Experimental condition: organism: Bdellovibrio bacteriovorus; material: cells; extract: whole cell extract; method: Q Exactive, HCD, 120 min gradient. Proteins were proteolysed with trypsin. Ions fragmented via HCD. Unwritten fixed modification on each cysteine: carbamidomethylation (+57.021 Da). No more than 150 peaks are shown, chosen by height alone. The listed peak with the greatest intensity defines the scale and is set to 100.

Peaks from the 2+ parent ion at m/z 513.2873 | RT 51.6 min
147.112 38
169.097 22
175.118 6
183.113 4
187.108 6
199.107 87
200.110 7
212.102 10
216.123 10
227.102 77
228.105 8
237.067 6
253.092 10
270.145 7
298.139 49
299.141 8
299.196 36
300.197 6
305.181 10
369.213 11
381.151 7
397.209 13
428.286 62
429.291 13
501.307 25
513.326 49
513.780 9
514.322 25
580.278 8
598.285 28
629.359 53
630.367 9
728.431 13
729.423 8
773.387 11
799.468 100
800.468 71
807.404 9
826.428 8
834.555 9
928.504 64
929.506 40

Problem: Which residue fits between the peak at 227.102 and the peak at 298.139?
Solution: gap=71.037; residue=alanine (A); residue mass=71.037

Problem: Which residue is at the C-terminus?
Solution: K, that is, lysine.

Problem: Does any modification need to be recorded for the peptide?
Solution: No modifications to list.

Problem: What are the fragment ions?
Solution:
147.112  y1
169.097  PA internal
187.108  VS internal
199.107  a2
200.110  a2 iso1
212.102  NP internal
227.102  b2
228.105  b2 iso1
270.145  a3
298.139  b3
299.141  b3 iso1
369.213  a4
397.209  b4
428.286  y4
429.291  y4 iso1
580.278  b6-H2O
598.285  b6
629.359  y6
630.367  y6 iso1
728.431  y7
799.468  y8
800.468  y8 iso1
928.504  y9
929.506  y9 iso1

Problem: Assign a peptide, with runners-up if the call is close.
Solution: PEAVSNPALK (0.99)